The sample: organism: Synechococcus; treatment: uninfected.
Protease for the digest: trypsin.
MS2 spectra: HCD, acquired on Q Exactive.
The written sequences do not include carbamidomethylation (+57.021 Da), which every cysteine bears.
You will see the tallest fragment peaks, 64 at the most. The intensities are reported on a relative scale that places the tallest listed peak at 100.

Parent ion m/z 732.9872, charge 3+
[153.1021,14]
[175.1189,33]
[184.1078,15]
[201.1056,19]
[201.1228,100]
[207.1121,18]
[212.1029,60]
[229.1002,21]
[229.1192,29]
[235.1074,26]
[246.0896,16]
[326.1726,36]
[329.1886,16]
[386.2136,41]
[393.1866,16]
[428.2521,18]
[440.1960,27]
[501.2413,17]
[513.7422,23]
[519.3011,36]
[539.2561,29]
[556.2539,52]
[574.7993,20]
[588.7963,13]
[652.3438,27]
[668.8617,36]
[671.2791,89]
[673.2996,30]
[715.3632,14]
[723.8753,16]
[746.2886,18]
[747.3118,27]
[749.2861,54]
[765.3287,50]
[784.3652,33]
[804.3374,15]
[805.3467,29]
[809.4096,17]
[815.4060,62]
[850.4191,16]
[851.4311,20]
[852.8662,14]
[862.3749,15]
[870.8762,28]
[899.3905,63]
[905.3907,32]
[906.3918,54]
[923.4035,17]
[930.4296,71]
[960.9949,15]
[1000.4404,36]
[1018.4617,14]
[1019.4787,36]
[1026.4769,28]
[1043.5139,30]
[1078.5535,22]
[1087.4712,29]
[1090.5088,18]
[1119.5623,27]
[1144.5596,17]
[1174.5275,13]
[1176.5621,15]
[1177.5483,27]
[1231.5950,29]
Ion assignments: y1 = 175.1189, y3 = 393.1866, y4 = 556.2539, y5 = 671.2791, y6 = 784.3652, y7 = 899.3905, y8 = 1000.4404, y9 = 1087.4712, y15++ = 765.3287, y17++ = 870.8762, b2 = 229.1192, b3 = 326.1726, b8-NH3 = 805.3467, b9-NH3 = 862.3749, a2 = 201.1228, int(PGG) = 212.1029, int(PMPN) = 440.1960
Proposed sequence: DLPMPNPGGGSSSTDIDYMSR
Assignment confidence: firm
Runners-up: none found
PTMs: none | Elemental formula: C90H141N25O35S2 | Calculated monoisotopic mass: 2195.9463 Da | Precursor error: -3.0 ppm | Backbone bonds with an ion: 12 of 20 | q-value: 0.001 | Measured neutral mass: 2195.940 Da | Residues the ladder does not order: D1-L2, P5-N6, P7-S12, M19-S20